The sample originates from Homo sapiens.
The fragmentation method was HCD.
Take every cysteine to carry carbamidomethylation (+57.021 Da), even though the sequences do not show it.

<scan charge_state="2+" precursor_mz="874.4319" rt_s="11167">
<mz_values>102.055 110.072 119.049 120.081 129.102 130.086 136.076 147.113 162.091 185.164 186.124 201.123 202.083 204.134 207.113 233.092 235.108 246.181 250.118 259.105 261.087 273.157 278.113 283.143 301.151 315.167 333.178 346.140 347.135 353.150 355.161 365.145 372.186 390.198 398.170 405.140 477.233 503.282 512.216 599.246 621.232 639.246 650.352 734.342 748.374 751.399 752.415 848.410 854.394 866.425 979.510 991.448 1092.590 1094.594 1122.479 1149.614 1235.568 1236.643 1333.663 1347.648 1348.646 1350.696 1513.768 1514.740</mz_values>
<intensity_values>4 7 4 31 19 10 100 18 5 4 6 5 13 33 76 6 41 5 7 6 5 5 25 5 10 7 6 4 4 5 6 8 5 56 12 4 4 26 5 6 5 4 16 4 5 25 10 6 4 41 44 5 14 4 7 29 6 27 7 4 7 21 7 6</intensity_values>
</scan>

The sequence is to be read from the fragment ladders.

The precursor sits at m/z 874.4319 with charge 2+, so the neutral mass is 1746.849 Da.

y series from the C-terminal end, starting value H2O + H+ (19.018):
y1 147.113: +128.095 = K
y2 204.134: +57.021 = G
y3 333.178: +129.044 = E
y4 390.198: +57.020 = G
y5 503.282: +113.084 = L/I
y6 650.352: +147.070 = F
y7 751.399: +101.047 = T
y8 866.425: +115.026 = D
y9 979.510: +113.085 = L/I
y10 1092.590: +113.080 = L/I
y11 1149.614: +57.024 = G
y12 1236.643: +87.029 = S
y13 1350.696: +114.053 = N
From the final y ion to the whole peptide (MH+): 397.16 = a gap that this step does not resolve

Beginning at a proton (1.007), read the b ions from the N-terminus:
b2 235.108: +234.101 = maybe A + Y, or F + S, or H + P; order not shown
b3 398.170: +163.062 = Y
b4 512.216: +114.046 = N
b5 599.246: +87.030 = S

These steps get as far as (234.101 Da)YNSGLLDTFLGEGK, leaving the gaps open. L stands for leucine or isoleucine, which have the same mass.

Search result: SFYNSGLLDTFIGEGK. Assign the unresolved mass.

Gap 234.101 -> SF (234.100)
Whole peptide: calculated 1746.846 Da, measured 1746.849.

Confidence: 99%
Peak assignments:
imm. Y 136.076
a2 207.113
y4 390.198
y9 979.510
b2 235.108
y8 866.425
y2 204.134
imm. F 120.081
y11 1149.614
y12 1236.643
y5 503.282
y7 751.399
internal YN 278.113
y13 1350.696
y1-H2O 129.102
y1 147.113
y6 650.352
y10 1092.590
internal NS 202.083
b3 398.170
y1-NH3 130.086
internal YNS 365.145
y13-NH3 1333.663
y3-H2O 315.167
internal YN-CO 250.118
y3 333.178
y8-H2O 848.410
internal NSG 259.105
y2-H2O 186.124
b5 599.246
y4-H2O 372.186
b4 512.216
y14-H2O²⁺ 748.374
internal LDTF 477.233
b6-NH3 639.246
imm. E 102.055
internal YNS-H2O 347.135